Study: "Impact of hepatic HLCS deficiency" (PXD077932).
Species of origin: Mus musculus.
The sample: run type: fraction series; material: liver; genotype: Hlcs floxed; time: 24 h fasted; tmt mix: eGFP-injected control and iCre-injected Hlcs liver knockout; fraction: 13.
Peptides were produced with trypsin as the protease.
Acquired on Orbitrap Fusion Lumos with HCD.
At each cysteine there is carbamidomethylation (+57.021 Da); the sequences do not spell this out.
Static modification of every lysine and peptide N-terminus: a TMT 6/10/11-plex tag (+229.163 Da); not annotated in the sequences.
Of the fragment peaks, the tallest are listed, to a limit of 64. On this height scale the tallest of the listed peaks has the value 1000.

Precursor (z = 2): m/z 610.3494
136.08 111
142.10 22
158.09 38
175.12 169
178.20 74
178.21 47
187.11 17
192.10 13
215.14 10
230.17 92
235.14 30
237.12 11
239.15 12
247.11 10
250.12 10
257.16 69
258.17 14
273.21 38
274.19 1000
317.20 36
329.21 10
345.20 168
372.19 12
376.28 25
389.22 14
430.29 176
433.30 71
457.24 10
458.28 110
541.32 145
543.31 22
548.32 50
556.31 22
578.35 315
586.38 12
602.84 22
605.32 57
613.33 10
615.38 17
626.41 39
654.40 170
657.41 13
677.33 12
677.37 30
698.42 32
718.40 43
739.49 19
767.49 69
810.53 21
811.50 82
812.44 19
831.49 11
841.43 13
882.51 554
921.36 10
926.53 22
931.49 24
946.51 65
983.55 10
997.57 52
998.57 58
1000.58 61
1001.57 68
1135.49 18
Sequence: DIM[Oxidation]LIDVR
Confidence in the match: 99%
Chemical formula: C50[13C]4H95N12[15N]O16S; Theoretical neutral mass: 1218.6845 Da; Mass error: -0.2 ppm; Explained intensity: 75%; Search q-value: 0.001; Species: Mus musculus; Neutral mass: 1218.684 Da; Order not fixed by the main ion series: none
Fragment annotation: 158.09 y1-NH3, 175.12 y1, 230.17 cleaved tag, 257.16 y2-NH3, 274.19 y2, 317.20 a1, 345.20 b1, 372.19 y3-NH3, 389.22 y3, 430.29 a2, 458.28 b2, 541.32 b3-CH4SO, 578.35 prec-CH4SO^2+, 605.32 b3, 615.38 y5, 654.40 b4-CH4SO, 698.42 y6-CH4SO, 718.40 b4, 767.49 b5-CH4SO, 811.50 y7-CH4SO, 831.49 b5, 882.51 b6-CH4SO, 946.51 b6